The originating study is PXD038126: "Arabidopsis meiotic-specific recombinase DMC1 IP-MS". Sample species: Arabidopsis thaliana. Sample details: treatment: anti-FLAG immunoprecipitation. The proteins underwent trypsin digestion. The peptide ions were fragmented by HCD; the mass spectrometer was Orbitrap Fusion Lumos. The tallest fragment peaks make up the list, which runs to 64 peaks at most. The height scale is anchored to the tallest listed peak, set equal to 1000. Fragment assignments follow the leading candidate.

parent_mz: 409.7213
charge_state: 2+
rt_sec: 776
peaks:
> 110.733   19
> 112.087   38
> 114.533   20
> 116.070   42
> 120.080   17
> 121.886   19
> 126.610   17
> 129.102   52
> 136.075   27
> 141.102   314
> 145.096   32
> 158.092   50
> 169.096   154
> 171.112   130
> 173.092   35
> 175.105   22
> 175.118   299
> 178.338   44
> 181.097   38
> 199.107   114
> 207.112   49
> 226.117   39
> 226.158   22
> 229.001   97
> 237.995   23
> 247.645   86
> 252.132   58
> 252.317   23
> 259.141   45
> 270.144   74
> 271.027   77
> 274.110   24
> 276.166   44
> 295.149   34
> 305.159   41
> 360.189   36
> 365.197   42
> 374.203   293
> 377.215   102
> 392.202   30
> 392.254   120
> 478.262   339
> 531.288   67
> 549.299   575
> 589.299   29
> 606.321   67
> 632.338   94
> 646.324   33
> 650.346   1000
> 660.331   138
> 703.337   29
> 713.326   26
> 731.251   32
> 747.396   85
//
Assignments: 112.09: R-NH3 immonium | 141.10: a2 | 145.10: internal TA-CO | 158.09: y1-NH3 | 169.10: b2 | 171.11: internal PT-CO | 173.09: internal TA | 175.12: y1 | 181.10: internal PT-H2O | 199.11: internal PT | 252.13: b3-H2O | 259.14: y2-NH3 | 270.14: b3 | 276.17: y2 | 360.19: y3-NH3 | 365.20: y7-H2O++ | 374.20: y7++ | 377.22: y3 | 478.26: y4 | 531.29: y5-H2O | 549.30: y5 | 632.34: y6-H2O | 650.35: y6 | 747.40: y7
Candidate: APTATTTR
Match probability: 99%
Monoisotopic mass: 817.4294 Da
Error: -1.6 ppm
Explained intensity: 76%
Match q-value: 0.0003
Precursor neutral mass: 817.428 Da
Residues the ladder does not order: none